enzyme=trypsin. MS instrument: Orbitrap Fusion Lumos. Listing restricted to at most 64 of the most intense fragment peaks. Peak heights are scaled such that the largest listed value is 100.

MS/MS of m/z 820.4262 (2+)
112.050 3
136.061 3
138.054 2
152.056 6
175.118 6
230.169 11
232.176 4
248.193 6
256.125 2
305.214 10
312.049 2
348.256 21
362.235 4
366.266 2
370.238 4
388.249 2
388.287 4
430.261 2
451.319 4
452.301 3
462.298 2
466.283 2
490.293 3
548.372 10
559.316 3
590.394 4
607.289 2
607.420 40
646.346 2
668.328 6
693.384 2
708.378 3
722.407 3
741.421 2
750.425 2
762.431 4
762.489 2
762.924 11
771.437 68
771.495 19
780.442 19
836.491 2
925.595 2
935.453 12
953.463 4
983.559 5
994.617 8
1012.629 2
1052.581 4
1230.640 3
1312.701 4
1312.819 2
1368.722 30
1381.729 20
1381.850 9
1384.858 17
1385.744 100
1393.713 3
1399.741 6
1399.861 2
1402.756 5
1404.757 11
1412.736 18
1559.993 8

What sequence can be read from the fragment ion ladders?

The precursor at m/z 820.4262, charge 2+, has a neutral mass of 1638.838 Da.

y ladder (C-terminus first), start = water + proton (19.018):
y1 175.118: +156.100 = R
y2 607.420: +432.302 = K(+304.21)
y4 836.491: +229.071 = a gap, perhaps D + N
y5 983.559: +147.068 = F
How far from the last y ion to MH+? 656.29 = a gap that this step does not resolve

b series, N-terminal end first, starting from the mass of a proton (1.007):
b1 362.235: +361.228 = G with the terminal +304.21
b2 490.293: +128.058 = Q

Joining the ladders at b 490.293 and y 983.559: 167.00 = S(+79.97)

These singly charged ions give only part of the sequence: [TMTpro]-GQS[Phospho]F[229.071 Da]K[TMTpro]R.

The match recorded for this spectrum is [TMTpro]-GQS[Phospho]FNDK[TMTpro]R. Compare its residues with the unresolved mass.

- ND: calculated 229.070, observed 229.071
Total: 1638.838 Da calculated, 1638.838 Da from the precursor.

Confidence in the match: high, 99%
Ions assigned:
| m/z | ion |
|---|---|
| 175.12 | y1 |
| 305.21 | intact tag |
| 362.24 | b1 |
| 462.30 | a2 |
| 490.29 | b2 |
| 559.32 | b3-H3PO4 |
| 590.39 | y2-NH3 |
| 607.42 | y2 |
| 771.44 | precursor-H3PO4++ |
| 836.49 | y4 |
| 935.45 | b6-H3PO4 |
| 983.56 | y5 |
| 1052.58 | y6-H3PO4 |